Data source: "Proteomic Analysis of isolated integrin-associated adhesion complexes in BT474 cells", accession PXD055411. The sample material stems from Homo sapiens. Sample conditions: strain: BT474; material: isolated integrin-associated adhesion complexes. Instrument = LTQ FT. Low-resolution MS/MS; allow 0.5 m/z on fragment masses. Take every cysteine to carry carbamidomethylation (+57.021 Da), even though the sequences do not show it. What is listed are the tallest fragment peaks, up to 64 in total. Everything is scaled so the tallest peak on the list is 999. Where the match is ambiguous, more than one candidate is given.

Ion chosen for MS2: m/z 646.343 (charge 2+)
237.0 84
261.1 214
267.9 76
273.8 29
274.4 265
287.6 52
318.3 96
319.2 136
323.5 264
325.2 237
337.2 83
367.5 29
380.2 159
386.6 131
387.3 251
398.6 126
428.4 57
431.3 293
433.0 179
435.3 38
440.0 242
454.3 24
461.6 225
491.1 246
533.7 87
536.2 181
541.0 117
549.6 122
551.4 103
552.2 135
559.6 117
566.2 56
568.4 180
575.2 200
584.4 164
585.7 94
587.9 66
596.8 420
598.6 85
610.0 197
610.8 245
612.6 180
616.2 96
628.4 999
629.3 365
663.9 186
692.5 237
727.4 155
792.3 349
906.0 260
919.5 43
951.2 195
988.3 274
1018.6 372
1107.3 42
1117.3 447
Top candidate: LIAAAQS[Phospho]GLP[Oxidation]VR, probability 70%
Neutral mass: 1290.671 Da
Peak assignments:
mz,ion
274.4,y2
387.3,y3
568.4,b6
792.3,b8
1018.6,b10
541.0,y11-H3PO4^2+
551.4,b6-NH3